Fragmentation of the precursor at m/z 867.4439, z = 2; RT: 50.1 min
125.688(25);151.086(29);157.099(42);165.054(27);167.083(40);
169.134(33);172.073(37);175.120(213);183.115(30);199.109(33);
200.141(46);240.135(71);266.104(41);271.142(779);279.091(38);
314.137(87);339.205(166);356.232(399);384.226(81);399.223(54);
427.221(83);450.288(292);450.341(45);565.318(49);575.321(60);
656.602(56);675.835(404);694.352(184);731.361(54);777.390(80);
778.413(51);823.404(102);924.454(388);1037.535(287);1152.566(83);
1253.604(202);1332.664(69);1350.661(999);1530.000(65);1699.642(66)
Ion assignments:
* 175.120 = y1 +R
* 450.288 = y3 +FK
* 565.318 = y4 +D
* 694.352 = y5 +E
* 823.404 = y6 +E
* 924.454 = y7 +T
* 1037.535 = y8 +I
* 1152.566 = y9 +D
* 1253.604 = y10 +T
* 1350.661 = y11 +P
* 675.835 = y11++
* 157.099 = b2 +VG
* 271.142 = b3 +N
* 384.226 = b4 +L
* 1332.664 = y11-H2O
* 356.232 = a4
* 172.073 = internal GN
* 199.109 = internal PT
* 314.137 = internal PTD
* 427.221 = internal LPTD
Peptide candidates:
1. VGNLPTDITEEDFKR, probability 99%
Modified residues: none | Formula: C75H120N20O27 | Theoretical neutral mass: 1732.8632 Da | Error: +5.8 ppm | Intensity explained: 82% | Bonds covered: 12 of 14 | Protein: Paraspeckle component 1 (PSPC1, Q8WXF1) | Protein's organism: Homo sapiens | Measured neutral mass: 1732.873 Da | Order not shown by the fragments: V1-G2, F13-K14

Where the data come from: Sampled organism(s): Homo sapiens. Method used for fragmentation: HCD.